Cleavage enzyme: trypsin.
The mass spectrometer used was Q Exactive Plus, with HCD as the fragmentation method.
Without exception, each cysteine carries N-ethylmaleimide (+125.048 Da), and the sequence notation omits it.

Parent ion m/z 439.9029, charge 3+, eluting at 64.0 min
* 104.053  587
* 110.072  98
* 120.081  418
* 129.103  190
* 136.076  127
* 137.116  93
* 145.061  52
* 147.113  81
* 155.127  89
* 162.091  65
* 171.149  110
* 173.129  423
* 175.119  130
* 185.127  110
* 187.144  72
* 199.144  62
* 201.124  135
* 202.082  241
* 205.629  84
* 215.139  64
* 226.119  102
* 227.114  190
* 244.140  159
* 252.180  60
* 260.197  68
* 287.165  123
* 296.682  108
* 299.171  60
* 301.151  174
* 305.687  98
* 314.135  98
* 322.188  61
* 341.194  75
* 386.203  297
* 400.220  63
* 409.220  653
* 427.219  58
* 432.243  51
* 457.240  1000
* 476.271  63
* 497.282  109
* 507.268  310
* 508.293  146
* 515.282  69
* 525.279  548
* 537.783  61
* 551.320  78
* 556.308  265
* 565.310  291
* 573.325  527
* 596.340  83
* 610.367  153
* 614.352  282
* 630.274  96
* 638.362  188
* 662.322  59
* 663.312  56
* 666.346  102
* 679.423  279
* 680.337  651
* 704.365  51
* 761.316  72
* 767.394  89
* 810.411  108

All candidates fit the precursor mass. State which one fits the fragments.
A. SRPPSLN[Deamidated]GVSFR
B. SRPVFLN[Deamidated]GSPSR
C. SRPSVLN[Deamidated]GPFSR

Option: A; peptide: SRPPSLN[Deamidated]GVSFR.

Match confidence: 99%
Interpreted peaks: 120.08 -> Imm-F, 175.12 -> y1, 227.11 -> b2-NH3, 244.14 -> b2, 322.19 -> y2, 341.19 -> b3, 409.22 -> y3, 497.28 -> a5, 507.27 -> b5-H2O, 508.29 -> y4, 525.28 -> b5, 537.78 -> y10²⁺, 565.31 -> y5, 610.37 -> a6, 638.36 -> b6, 662.32 -> y6-H2O, 663.31 -> y6-NH3, 680.34 -> y6, 810.41 -> b8